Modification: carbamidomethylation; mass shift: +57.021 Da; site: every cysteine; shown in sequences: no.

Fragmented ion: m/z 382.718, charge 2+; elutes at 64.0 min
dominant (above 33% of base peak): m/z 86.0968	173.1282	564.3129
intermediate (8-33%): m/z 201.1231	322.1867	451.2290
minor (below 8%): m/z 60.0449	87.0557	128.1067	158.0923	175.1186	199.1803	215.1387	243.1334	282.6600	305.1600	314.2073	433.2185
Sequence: ISSKSSR
Estimated probability: 55%
Other contenders: none in contention
Observed mass: 763.421 Da
Assignments: y1 at 175.1186, y5 at 564.3129, y5++ at 282.6600, b2 at 201.1231, y1-NH3 at 158.0923, a2 at 173.1282, imm(S) at 60.0449, imm(L/I) at 86.0968

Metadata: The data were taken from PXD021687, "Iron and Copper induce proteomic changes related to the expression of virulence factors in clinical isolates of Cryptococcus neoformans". Sample organism: Cryptococcus neoformans VNI. Enzyme used for proteolysis: trypsin. Data were collected on Q Exactive HF.